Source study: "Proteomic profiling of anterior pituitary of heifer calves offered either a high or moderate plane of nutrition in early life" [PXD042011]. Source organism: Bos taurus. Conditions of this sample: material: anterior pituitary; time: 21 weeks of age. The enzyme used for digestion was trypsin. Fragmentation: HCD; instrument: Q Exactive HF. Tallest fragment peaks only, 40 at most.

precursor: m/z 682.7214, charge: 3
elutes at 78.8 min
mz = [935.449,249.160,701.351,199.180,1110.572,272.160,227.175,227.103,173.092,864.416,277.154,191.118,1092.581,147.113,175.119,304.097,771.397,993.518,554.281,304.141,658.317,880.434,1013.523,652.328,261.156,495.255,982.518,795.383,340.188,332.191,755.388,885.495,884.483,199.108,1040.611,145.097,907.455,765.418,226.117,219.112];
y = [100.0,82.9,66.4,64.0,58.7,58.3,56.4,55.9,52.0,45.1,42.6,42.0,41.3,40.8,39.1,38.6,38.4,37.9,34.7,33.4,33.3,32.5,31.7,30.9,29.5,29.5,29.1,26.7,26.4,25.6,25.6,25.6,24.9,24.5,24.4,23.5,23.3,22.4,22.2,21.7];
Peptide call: YLAGLGALPLHAQPLVGAER
Confidence: uncertain
Fragment assignments: y1 = 175.119, a2 = 249.160, b2 = 277.154, y18^2 = 885.495
Likely interfering peptide: RHPYFYAPELLYYANK [z=3] - y1 = 147.113, y2 = 261.156, y3 = 332.191, y4 = 495.255, b4 = 554.281, y5 = 658.317, b5 = 701.351, b6 = 864.416, y7 = 884.483, b7 = 935.449